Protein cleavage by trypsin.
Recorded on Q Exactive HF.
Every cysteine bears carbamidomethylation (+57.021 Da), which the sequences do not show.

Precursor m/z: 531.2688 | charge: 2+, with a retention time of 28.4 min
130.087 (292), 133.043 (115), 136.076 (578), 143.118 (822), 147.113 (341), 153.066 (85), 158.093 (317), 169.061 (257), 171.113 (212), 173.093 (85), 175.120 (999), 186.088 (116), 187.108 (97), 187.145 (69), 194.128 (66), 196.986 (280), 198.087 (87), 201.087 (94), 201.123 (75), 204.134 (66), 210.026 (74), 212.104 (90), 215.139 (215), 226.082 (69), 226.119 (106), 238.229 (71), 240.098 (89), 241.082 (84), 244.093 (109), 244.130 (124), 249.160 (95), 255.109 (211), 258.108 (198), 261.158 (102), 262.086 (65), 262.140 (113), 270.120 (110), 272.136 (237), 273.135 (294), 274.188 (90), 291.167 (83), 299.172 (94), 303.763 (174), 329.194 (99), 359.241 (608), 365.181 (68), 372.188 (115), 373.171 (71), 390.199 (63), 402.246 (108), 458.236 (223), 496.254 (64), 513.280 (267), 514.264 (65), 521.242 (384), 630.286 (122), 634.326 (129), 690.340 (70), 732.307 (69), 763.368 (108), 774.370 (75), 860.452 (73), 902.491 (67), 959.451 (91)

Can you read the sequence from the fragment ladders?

A precursor at m/z 531.2688 with charge 2+ means a neutral mass of 1060.523 Da.

y series read C-terminus first; origin at water plus a proton (19.018):
y1 147.113: +128.095 = K
y2 262.140: +115.027 = D
y3 390.199: +128.059 = Q
y4 521.242: +131.043 = M
y5 634.326: +113.084 = L/I
y6 763.368: +129.042 = E
Taking the last y ion from MH+ leaves 298.16 = a gap (residues unknown)

b ions, from the N-terminus, starting at a proton (1.007):
b2 171.113: +170.106 = a mass that would fit A + V, or G + L/I
b3 299.172: +128.059 = Q

Together the steps give <170.106>QELMQDK, with each open stretch written as its mass. Leu and Ile weigh the same, so both are written L.

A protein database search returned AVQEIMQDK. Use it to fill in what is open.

The gap of 170.106 is AV, calculated 170.106.
The peptide's calculated mass is 1060.522 Da.

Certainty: 99%
Explained peaks: y1-NH3 = 130.087; a2 = 143.118; y1 = 147.113; b2 = 171.113; y2-H2O = 244.130; y2 = 262.140; b3 = 299.172; y3-H2O = 372.188; y3-NH3 = 373.171; y3 = 390.199; y4 = 521.242; y5 = 634.326; y6 = 763.368